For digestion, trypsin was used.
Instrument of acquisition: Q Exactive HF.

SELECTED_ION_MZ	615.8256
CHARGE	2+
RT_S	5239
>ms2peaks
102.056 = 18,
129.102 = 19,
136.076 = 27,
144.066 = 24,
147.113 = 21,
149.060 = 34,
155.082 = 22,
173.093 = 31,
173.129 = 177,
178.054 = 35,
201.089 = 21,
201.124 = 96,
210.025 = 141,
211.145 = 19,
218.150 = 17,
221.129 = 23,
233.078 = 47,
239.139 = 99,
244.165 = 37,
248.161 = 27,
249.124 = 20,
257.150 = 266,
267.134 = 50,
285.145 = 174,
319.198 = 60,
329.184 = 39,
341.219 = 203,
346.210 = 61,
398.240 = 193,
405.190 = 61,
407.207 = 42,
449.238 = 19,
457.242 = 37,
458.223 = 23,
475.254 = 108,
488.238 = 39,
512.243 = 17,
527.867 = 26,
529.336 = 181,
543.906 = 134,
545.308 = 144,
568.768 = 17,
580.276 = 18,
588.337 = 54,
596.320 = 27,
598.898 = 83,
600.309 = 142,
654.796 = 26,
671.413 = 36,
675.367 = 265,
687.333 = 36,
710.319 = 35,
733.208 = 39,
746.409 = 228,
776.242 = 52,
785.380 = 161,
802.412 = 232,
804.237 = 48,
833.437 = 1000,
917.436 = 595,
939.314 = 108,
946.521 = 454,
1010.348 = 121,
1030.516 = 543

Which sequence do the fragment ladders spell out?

A neutral mass of 1229.637 Da follows from the precursor at m/z 615.8256 with charge 2+.

y ladder (C-terminus first), start = water + proton (19.018):
y1 147.113: +128.095 = K
y2 244.165: +97.052 = P
y3 341.219: +97.054 = P
y4 398.240: +57.021 = G
y5 545.308: +147.068 = F
y7 802.412: +257.104 = a gap (could be A + W, or E + Q, in either order)
y8 917.436: +115.024 = D
y9 1030.516: +113.080 = L/I
Final y -> MH+: 200.13 = a gap (could be L/I + S, or T + V, in either order)

The steps fix (200.13 Da)LD(257.104 Da)FGPPK, where a mass stands for residues that they leave open. L stands for leucine or isoleucine, which have the same mass.

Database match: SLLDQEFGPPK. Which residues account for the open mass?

SL weighs 200.116, for the gap of 200.13.
QE weighs 257.101, for the gap of 257.104.
Total: 1229.629 Da calculated, 1229.637 Da from the precursor.

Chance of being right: 0.90
Interpreted peaks:
m/z 102.056: imm(E)
m/z 129.102: y1-H2O
m/z 147.113: y1
m/z 173.129: a2
m/z 201.124: b2
m/z 244.165: y2
m/z 341.219: y3
m/z 398.240: y4
m/z 545.308: y5
m/z 785.380: y7-NH3
m/z 802.412: y7
m/z 917.436: y8
m/z 1030.516: y9